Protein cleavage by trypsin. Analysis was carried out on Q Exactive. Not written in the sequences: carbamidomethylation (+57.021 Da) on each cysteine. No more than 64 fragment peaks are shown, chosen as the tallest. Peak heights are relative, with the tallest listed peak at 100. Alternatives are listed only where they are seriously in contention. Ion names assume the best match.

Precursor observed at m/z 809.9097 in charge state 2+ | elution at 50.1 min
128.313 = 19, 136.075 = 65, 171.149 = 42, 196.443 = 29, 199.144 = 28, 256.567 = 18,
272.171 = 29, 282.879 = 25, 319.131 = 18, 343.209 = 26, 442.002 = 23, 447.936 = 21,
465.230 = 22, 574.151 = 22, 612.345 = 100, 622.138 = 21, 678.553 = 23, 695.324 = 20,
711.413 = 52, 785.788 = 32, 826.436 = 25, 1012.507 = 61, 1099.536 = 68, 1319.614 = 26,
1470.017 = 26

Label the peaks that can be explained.
| m/z | ion |
|---|---|
| 272.171 | y2+ +PR |
| 343.209 | y3+ +A |
| 612.345 | y6+ +PTA |
| 711.413 | y7+ +V |
| 826.436 | y8+ +D |
| 1012.507 | y10+ +GE |
| 1099.536 | y11+ +S |
| 1319.614 | y13+ +GY |
| 199.144 | b2+ +VV |
| 171.149 | a2+ |
| 136.075 | Imm-Y |

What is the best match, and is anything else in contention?
VVTGYSGEDVPTAAPR - confident

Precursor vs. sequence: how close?
Against the calculated m/z of 809.9072, the error is +3.1 ppm.

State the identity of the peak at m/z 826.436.
The peak at m/z 826.436 is the ion y8+, which here means the last 8 residues (DVPTAAPR), charge 1+.

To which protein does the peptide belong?
Neural cell adhesion molecule L1-like protein (LOC115585484, A0A671VY04), residues 804 to 819.